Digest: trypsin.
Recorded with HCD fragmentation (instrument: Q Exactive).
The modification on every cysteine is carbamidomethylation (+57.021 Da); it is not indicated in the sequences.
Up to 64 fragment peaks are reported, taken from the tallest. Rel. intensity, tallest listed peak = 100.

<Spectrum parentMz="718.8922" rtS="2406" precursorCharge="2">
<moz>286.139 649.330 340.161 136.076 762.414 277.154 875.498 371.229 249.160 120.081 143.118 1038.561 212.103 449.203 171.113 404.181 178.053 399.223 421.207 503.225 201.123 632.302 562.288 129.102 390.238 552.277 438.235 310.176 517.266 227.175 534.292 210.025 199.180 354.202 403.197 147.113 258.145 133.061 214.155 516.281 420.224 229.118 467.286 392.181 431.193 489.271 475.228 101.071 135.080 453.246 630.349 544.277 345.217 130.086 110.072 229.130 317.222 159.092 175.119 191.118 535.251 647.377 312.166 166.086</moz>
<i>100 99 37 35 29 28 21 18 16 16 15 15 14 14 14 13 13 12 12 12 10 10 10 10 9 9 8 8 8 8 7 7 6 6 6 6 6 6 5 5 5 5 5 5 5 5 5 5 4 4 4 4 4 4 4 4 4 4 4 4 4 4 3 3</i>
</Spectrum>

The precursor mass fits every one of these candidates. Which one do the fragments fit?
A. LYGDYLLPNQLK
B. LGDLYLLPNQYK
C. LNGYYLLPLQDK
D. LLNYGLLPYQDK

B; LGDLYLLPNQYK. The matched b and y ions number 3 for A, 12 for B, 1 for C and 2 for D.

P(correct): 0.99
Marked peaks:
101.071 → Imm-Q
129.102 → y1-H2O
130.086 → y1-NH3
136.076 → Imm-Y
143.118 → a2
147.113 → y1
171.113 → b2
199.180 → LL-CO internal
201.123 → DL-CO internal
212.103 → PN internal
227.175 → LL internal
229.118 → DL internal
249.160 → LY-CO internal
258.145 → a3
277.154 → LY internal
286.139 → b3
310.176 → y2
340.161 → PNQ internal
371.229 → a4
390.238 → LYL internal
392.181 → DLY internal
399.223 → b4
420.224 → y3-H2O
421.207 → y3-NH3
438.235 → y3
449.203 → GDLY internal
453.246 → LPNQ internal
503.225 → PNQY internal
534.292 → a5
535.251 → y4-NH3
544.277 → b5-H2O
552.277 → y4
562.288 → b5
632.302 → y5-NH3
649.330 → y5
762.414 → y6
875.498 → y7
1038.561 → y8